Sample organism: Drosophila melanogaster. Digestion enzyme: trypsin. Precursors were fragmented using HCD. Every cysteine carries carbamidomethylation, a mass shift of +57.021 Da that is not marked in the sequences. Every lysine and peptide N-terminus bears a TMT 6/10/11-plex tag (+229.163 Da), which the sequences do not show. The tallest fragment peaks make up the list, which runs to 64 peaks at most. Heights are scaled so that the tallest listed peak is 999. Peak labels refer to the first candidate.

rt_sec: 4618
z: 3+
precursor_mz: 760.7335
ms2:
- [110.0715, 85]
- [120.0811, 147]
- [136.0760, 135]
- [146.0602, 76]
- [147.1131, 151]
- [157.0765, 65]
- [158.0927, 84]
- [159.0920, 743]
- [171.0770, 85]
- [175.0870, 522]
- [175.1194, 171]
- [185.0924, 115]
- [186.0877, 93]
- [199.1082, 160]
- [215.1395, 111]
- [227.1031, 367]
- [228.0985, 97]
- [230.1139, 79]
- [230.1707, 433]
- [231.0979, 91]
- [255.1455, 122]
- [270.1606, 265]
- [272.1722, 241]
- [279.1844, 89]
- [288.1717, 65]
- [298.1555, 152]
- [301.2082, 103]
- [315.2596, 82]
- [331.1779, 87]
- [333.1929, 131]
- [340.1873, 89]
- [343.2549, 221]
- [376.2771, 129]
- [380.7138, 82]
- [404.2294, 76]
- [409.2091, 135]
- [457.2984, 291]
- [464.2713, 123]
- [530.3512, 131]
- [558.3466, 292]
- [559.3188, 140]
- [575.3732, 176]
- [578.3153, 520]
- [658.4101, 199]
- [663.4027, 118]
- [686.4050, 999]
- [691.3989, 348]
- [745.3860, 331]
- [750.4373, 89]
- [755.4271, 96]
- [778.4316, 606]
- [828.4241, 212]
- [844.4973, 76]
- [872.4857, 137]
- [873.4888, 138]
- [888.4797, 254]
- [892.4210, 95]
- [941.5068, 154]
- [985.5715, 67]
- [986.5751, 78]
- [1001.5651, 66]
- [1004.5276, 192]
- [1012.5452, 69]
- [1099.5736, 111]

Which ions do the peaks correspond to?
778.43: b5+, 578.32: b3+, 230.17: intact tag, 691.40: b4+, 745.39: y7+, 272.17: y2+, 828.42: y8-CH4SO+, 1004.53: b7+, 175.12: y1+, 941.51: y9-CH4SO+, 559.32: y5+, 136.08: immonium Y, 464.27: b2+, 255.15: y2-NH3+, 663.40: a4+, 1099.57: y11-CH4SO+, 301.21: b1+, 892.42: y8+, 750.44: a5+, 340.19: internal PEL, 158.09: y1-NH3+, 1012.55: y10-CH4SO+

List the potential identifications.
  AYNLSPELSALM[Oxidation]GESSLPR (prob. 90%)

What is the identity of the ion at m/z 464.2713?
mz=464.2713; ion=b2+; description=the first 2 residues (AY), charge 1+

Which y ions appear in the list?
y1, y2, y5, y7 and y8.

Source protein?
LD45195p (Non2, Q9VZY0), residues 171 to 189.

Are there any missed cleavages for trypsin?
None.